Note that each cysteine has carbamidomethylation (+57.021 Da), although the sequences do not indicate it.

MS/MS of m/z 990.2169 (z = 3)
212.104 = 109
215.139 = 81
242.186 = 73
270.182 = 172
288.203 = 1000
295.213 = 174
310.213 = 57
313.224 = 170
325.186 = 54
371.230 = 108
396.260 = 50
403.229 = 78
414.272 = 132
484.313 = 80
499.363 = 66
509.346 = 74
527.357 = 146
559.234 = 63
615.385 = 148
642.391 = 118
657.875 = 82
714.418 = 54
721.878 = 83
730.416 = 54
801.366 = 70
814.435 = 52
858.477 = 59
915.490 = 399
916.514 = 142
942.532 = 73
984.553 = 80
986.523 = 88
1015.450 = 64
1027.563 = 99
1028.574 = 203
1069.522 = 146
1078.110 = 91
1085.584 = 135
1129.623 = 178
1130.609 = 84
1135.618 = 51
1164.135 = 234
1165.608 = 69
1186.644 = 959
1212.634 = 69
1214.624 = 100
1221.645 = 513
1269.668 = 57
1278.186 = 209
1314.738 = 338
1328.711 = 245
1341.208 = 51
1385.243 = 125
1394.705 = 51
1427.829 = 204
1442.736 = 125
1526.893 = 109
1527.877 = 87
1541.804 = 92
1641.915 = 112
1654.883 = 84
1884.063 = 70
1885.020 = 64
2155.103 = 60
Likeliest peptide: AKLTLN(+0.98)GDTAVELDVLKGTLGQDVIDIR
Estimated probability: 0.99
Modifications: deamidation on N6
Formula: C129H222N34O45
Theoretical neutral mass: 2967.6128 Da
Explained intensity: 84%
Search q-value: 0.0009
Precursor neutral mass: 2967.629 Da
Order taken from the database: A1-K2, V24-I25, I27-R28
Assigned peaks: 215.139 is int(LT), 242.186 is int(KL), 288.203 is y2, 295.213 is b3-H2O, 313.224 is b3, 396.260 is b4-H2O, 403.229 is y3, 414.272 is b4, 499.363 is a5, 509.346 is b5-H2O, 527.357 is b5, 615.385 is y5, 642.391 is b6, 657.875 is y12 2+, 714.418 is y13 2+, 721.878 is b14 2+, 730.416 is y6, 814.435 is b8, 858.477 is y7, 915.490 is b9, 942.532 is y17 2+, 984.553 is p-NH3 3+, 986.523 is b10, 1027.563 is b20 2+, 1028.574 is y9, 1078.110 is y20 2+, 1085.584 is b11, 1129.623 is y10, 1135.618 is y21 2+, 1164.135 is y22 2+, 1186.644 is y11, 1212.634 is y23-H2O 2+, 1214.624 is b12, 1221.645 is y23 2+, 1269.668 is y24-NH3 2+, 1278.186 is y24 2+, 1314.738 is y12, 1328.711 is y25 2+, 1341.208 is b26 2+, 1385.243 is y26 2+, 1427.829 is y13, 1442.736 is b14, 1526.893 is y14, 1541.804 is b15, 1641.915 is y15, 1654.883 is b16, 1884.063 is y17

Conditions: Peptides were generated by digestion with trypsin. How were the spectra acquired? On Q Exactive, using HCD.